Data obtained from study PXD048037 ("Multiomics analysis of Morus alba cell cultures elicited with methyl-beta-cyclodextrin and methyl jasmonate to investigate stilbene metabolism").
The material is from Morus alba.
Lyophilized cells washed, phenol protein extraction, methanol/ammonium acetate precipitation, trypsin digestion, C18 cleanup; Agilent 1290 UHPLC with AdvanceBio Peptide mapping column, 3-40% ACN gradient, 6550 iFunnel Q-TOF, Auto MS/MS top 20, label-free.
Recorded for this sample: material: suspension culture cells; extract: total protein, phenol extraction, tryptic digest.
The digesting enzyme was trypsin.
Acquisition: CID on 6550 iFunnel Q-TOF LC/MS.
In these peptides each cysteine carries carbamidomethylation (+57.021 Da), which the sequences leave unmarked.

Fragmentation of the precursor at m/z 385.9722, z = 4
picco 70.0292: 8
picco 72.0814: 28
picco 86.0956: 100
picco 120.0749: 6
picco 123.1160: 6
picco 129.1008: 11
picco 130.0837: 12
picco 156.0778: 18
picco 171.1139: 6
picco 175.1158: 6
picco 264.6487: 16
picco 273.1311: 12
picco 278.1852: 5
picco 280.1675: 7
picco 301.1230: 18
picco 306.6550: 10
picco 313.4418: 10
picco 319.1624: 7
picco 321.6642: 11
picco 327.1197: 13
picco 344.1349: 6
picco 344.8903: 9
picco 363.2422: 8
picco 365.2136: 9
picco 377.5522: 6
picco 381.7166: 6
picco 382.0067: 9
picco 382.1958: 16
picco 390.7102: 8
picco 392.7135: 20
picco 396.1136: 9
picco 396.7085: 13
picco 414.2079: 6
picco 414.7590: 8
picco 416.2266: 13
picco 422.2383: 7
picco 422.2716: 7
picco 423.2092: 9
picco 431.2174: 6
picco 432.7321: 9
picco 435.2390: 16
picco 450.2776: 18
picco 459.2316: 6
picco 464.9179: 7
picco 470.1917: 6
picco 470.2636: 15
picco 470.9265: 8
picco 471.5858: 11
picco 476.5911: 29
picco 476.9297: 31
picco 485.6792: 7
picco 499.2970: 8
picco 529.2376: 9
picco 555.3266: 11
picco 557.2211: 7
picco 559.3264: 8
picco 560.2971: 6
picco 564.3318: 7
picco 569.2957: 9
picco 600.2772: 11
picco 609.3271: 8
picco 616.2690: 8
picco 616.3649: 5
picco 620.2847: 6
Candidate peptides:
* LYHLDAVLGHFKK | near certain, 99%
Formula: C74H113N19O17
Calculated mass: 1539.8562 Da
Explained intensity: 45%
Source protein: Glutathione S-transferase (L484_025426, W9RCX8)
Measured neutral mass: 1539.860 Da
Peak assignments:
* 86.10 = immonium L/I
* 476.93 = y12+++ iso1
* 476.59 = y12+++
* 72.08 = immonium V
* 450.28 = y8++
* 130.08 = y1-NH3
* 129.10 = y1-H2O
* 555.33 = y10-H2O++
* 321.66 = b5++
* 529.24 = YHLD internal
* 365.21 = y6++
* 414.76 = y7++
* 559.33 = y4
* 280.17 = y4++
* 422.24 = y11+++
* 422.27 = y3
* 564.33 = y10++
* 381.72 = precursor-NH3++++
* 560.30 = b10++
* 414.21 = b3
* 616.36 = y5